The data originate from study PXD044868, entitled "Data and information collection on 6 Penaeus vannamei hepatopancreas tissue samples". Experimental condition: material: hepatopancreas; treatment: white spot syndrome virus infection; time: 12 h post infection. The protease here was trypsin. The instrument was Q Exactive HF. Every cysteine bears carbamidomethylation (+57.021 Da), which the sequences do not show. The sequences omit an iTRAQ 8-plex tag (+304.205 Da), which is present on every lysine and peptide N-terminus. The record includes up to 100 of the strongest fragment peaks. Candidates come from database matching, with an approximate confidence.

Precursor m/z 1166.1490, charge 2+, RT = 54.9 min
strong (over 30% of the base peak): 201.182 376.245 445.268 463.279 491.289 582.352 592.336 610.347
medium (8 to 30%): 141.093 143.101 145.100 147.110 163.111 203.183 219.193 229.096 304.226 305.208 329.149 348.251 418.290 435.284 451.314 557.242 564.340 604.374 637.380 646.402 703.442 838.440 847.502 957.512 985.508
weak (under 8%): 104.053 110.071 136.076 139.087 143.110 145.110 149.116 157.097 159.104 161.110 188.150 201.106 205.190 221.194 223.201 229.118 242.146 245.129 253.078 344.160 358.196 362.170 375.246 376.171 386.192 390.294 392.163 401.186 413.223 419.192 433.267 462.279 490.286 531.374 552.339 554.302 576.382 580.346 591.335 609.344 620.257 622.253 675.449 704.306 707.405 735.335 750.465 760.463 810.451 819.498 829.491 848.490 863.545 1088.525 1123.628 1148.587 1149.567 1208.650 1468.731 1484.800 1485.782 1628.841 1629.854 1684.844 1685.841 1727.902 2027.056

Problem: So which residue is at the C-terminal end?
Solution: K = lysine.

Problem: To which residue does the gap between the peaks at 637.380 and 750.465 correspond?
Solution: It works out to 113.085, which fits leucine or isoleucine (L/I) (residue mass 113.084).

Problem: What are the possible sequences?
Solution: WLVGSPTYMEILGEK (prob. 99%)

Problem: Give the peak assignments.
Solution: 451.314 -> y(1), 637.380 -> y(3), 750.465 -> y(4), 863.545 -> y(5), 1123.628 -> y(7), 1484.800 -> y(10), 1628.841 -> y(12), 1727.902 -> y(13), 491.289 -> b(1), 604.374 -> b(2), 703.442 -> b(3), 760.463 -> b(4), 847.502 -> b(5), 1208.650 -> b(8), 1468.731 -> b(10), 829.491 -> b(5)-18, 576.382 -> a(2), 675.449 -> a(3), 819.498 -> a(5), 104.053 -> immonium M, 136.076 -> immonium Y, 1629.854 -> y(12) isotope